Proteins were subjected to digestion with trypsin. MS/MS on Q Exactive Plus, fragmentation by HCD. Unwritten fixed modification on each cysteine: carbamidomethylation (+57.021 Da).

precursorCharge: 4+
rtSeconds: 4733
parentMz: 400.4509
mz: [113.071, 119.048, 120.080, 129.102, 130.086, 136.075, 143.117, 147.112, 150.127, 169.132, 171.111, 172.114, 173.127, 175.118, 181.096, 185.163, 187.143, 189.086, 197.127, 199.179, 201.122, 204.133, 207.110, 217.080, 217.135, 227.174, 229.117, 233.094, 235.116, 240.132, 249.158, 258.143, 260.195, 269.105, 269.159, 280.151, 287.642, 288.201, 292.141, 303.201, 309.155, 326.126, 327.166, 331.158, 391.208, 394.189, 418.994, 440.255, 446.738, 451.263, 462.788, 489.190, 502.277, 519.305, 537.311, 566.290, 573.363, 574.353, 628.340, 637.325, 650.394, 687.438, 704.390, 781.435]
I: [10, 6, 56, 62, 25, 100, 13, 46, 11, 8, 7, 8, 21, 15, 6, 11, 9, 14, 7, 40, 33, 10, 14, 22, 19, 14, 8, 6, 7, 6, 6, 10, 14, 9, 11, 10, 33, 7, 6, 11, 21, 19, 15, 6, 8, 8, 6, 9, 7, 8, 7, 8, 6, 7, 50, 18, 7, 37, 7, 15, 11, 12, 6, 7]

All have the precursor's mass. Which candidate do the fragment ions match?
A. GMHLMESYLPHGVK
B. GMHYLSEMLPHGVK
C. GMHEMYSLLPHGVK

Selected: B, GMHYLSEMLPHGVK. Per candidate, the matched b and y ions number 8 for A, 10 for B and 8 for C.

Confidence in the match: near certain, 99%
Labelled peaks: y1 at 147.11 | y3 at 303.20 | y4 at 440.26 | y5 at 537.31 | y5²⁺ at 269.16 | y6 at 650.39 | y7 at 781.44 | y11²⁺ at 637.33 | b3 at 326.13 | b4 at 489.19 | y1-H2O at 129.10 | y1-NH3 at 130.09 | y8-H2O²⁺ at 446.74 | PHG internal at 292.14 | PHGV internal at 391.21 | immonium Y at 136.08